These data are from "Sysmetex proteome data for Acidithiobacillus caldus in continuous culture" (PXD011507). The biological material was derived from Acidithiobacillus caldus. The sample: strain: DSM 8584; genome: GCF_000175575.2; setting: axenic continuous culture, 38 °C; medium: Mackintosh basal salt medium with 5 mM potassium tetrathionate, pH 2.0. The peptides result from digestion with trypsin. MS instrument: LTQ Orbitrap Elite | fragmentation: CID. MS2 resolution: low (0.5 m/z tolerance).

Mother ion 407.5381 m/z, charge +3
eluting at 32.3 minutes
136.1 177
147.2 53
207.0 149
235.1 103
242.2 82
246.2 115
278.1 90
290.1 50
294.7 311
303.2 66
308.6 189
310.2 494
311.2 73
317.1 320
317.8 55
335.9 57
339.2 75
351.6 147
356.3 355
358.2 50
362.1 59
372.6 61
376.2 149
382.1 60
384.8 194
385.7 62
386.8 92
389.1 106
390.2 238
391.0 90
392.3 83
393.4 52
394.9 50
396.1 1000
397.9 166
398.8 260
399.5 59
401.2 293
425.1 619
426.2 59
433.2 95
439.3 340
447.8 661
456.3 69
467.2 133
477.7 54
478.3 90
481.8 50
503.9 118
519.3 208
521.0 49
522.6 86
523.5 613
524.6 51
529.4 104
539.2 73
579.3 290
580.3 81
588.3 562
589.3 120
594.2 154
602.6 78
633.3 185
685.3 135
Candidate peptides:
- KLNYNYDYK | high
PTMs: none
Chemical formula: C57H81N13O17
Precursor error: +4.2 ppm
Matched intensity: 39%
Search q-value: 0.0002
Ions assigned:
425.1  y3
588.3  y4
310.2  y2
356.3  b3
317.1  b5(2+)
294.7  y4(2+)
398.8  b6(2+)
519.3  b4
633.3  b5
136.1  immonium Y
351.6  y5(2+)
685.3  y5-NH3
589.3  y4+i
433.2  y6(2+)
242.2  b2
339.2  b3-NH3
456.3  b7(2+)
426.2  y3+i
147.2  y1